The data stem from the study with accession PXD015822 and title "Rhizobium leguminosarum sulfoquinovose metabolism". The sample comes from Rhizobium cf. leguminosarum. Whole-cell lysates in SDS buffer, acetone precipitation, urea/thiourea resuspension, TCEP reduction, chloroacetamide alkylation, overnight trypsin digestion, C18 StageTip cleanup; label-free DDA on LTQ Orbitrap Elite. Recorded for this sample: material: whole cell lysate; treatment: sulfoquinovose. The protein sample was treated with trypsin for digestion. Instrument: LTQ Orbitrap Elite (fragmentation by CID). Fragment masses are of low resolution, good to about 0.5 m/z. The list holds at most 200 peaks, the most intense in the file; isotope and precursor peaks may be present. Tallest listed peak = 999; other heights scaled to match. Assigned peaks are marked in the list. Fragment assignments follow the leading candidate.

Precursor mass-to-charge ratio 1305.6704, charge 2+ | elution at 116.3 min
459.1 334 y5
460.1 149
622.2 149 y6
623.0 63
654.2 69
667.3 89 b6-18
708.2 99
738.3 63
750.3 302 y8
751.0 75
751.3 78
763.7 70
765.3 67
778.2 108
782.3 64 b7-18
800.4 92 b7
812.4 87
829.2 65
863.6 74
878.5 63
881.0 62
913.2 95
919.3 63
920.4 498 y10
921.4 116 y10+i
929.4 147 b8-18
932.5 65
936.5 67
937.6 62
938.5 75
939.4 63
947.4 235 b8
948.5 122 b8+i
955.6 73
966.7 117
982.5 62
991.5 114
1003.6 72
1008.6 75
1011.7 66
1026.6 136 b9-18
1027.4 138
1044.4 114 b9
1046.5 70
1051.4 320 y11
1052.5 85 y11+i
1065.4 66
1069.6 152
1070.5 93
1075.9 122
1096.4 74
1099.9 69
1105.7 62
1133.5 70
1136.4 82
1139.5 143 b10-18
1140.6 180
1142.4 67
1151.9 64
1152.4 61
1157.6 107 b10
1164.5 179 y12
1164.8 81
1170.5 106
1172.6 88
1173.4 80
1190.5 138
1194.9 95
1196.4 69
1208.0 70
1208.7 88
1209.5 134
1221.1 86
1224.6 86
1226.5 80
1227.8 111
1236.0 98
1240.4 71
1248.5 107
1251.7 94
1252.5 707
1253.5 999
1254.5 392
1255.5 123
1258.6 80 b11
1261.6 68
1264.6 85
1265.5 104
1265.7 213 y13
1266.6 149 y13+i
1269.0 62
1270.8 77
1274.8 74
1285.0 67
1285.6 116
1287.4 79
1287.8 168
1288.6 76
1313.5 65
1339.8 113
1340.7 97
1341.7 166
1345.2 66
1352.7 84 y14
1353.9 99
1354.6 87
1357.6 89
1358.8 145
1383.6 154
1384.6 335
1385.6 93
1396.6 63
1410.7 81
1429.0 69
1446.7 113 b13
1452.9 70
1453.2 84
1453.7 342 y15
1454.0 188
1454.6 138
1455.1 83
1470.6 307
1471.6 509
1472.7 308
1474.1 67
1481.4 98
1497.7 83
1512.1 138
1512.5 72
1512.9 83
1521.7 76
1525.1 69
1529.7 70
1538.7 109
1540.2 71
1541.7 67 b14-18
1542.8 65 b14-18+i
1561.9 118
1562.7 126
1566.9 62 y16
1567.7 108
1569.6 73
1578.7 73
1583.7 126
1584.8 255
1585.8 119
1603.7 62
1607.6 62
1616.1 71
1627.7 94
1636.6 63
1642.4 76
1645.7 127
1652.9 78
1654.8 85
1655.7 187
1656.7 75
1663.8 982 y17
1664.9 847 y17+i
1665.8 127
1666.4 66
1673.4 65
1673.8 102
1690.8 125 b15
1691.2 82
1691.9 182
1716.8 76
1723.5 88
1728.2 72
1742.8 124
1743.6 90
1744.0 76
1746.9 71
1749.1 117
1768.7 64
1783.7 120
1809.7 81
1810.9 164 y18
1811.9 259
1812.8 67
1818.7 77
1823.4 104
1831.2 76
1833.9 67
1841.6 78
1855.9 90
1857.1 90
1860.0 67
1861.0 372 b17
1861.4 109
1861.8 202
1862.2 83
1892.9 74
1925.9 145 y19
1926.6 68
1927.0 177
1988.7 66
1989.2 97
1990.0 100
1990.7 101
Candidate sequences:
- ELVELTDFPITSTLMGLGAYPASGK 0.99
PTMs: none; Precursor error: -1.4 ppm; Matched intensity: 28%; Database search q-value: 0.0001; Measured neutral mass: 2609.326 Da